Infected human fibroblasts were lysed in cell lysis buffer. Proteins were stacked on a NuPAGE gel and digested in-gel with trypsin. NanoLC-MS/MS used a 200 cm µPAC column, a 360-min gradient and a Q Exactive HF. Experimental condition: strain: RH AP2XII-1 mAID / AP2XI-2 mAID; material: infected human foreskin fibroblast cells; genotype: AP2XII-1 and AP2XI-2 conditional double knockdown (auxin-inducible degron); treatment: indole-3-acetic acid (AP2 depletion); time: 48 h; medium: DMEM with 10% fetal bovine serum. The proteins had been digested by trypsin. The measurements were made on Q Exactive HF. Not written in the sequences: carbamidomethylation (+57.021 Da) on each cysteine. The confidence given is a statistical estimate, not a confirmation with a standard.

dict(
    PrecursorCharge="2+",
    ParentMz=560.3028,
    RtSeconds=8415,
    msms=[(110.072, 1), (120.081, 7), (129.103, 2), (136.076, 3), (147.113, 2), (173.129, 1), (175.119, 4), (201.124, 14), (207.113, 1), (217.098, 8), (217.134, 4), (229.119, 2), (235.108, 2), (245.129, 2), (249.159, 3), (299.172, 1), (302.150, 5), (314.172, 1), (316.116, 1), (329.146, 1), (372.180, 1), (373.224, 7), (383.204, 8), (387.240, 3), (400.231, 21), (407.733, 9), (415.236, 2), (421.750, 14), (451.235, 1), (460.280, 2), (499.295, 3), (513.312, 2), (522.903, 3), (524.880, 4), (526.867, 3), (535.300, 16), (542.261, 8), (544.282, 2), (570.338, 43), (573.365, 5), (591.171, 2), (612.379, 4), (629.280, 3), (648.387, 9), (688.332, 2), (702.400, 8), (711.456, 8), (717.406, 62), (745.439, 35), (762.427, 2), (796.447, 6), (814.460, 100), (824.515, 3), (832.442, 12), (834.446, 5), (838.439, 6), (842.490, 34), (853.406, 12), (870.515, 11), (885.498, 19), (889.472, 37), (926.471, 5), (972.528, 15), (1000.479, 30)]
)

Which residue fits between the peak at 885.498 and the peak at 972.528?
Observed difference: 87.030. Matching residue: serine (S). Residue mass: 87.032.

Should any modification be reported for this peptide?
No, there is none to report.

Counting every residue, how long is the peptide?
11 residues long.

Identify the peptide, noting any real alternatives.
FSAPFGLPGAR
Reliability: 99%
Alternative assignments: none in contention

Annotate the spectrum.
175.119 = y1 | 400.231 = y4 | 513.312 = y5 | 570.338 = y6 | 717.406 = y7 | 814.460 = y8 | 407.733 = y8^2 | 885.498 = y9 | 972.528 = y10 | 235.108 = b2 | 383.204 = y4-NH3 | 217.098 = b2-H2O | 207.113 = a2 | 217.134 = internal PF-CO | 245.129 = internal PF | 302.150 = internal PFG | 415.236 = internal PFGL | 120.081 = Imm-F

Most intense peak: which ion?
m/z 814.460 is assigned as y8, that is, the last 8 residues (PFGLPGAR), charge 1+.

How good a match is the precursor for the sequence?
Error +3.4 ppm vs. calculated m/z 560.3009.

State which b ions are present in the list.
b2.

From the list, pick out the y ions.
y1, y4, y5, y6, y7, y8, y9 and y10.